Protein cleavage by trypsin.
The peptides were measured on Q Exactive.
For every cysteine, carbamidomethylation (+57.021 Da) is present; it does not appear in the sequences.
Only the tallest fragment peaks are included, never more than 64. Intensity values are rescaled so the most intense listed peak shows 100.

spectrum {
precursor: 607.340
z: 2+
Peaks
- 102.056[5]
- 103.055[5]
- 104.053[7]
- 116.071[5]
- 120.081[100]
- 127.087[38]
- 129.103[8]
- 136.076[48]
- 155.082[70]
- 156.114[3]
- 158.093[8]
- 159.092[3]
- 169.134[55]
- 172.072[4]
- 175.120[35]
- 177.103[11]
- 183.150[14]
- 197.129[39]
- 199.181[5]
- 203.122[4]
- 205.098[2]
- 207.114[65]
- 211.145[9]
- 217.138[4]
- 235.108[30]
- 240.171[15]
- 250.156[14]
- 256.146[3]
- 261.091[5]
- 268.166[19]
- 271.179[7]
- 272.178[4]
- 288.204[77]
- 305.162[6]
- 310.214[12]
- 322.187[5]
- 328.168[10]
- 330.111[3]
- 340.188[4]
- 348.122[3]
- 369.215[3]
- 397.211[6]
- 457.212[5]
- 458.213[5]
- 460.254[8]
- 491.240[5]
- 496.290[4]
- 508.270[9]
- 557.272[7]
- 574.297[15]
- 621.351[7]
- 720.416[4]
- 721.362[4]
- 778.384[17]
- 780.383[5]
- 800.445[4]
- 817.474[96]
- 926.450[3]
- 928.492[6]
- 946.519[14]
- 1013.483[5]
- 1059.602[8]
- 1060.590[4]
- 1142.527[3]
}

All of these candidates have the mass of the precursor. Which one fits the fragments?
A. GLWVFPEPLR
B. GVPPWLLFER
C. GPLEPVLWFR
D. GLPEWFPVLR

GPLEPVLWFR, listed as C. Matching b and y ions: 2 for A, 1 for B, 11 for C and 6 for D.

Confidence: 99%
Peak identities: 175.120 [y1] | 322.187 [y2] | 508.270 [y3] | 621.351 [y4] | 720.416 [y5] | 817.474 [y6] | 946.519 [y7] | 1059.602 [y8] | 155.082 [b2] | 268.166 [b3] | 397.211 [b4] | 158.093 [y1-NH3] | 305.162 [y2-NH3] | 491.240 [y3-NH3] | 800.445 [y6-NH3] | 928.492 [y7-H2O] | 250.156 [b3-H2O] | 127.087 [a2] | 240.171 [a3] | 369.215 [a4] | 169.134 [int PV-CO] | 183.150 [int PL-CO] | 197.129 [int PV] | 211.145 [int PL] | 310.214 [int PVL] | 340.188 [int PLE] | 496.290 [int PVLW] | 102.056 [immonium E] | 120.081 [immonium F] | 159.092 [immonium W]